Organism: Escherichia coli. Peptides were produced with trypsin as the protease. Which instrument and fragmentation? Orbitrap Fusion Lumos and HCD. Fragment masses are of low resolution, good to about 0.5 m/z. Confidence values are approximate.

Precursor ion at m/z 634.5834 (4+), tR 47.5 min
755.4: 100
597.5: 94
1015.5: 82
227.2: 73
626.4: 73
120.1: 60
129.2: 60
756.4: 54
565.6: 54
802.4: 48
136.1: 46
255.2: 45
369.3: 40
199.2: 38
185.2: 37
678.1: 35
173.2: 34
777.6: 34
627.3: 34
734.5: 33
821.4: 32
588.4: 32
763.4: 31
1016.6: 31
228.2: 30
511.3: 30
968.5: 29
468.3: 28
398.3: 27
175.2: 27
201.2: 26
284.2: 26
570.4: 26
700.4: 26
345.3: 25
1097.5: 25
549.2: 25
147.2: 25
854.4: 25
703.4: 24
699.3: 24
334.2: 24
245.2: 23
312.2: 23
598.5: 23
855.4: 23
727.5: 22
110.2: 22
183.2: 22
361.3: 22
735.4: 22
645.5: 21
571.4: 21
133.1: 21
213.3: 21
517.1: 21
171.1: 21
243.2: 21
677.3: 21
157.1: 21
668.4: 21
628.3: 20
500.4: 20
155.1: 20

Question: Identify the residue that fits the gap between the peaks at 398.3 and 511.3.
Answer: Peak-to-peak difference 113.0; matches leucine or isoleucine (L/I), residue mass 113.1.

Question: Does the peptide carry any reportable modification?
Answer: Yes, it carries carbamidomethylation on C11 and oxidation on M18.

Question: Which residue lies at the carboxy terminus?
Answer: It is arginine (R).

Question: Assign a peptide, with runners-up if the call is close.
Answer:
#1 RQLLDEVQSIC(+57.02)PPHVTIM(+15.99)QVR	0.99

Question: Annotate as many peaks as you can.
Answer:
immonium H 110.2
y1-H2O 157.1
y1 175.2
b3 398.3
y8++ 500.4
b4 511.3
y4 549.2
y10++ 597.5
b5 626.4
b5 isotope 627.3
y11++ 677.3
b6 755.4
b6 isotope 756.4
y6 763.4
y13++ 777.6
b7 854.4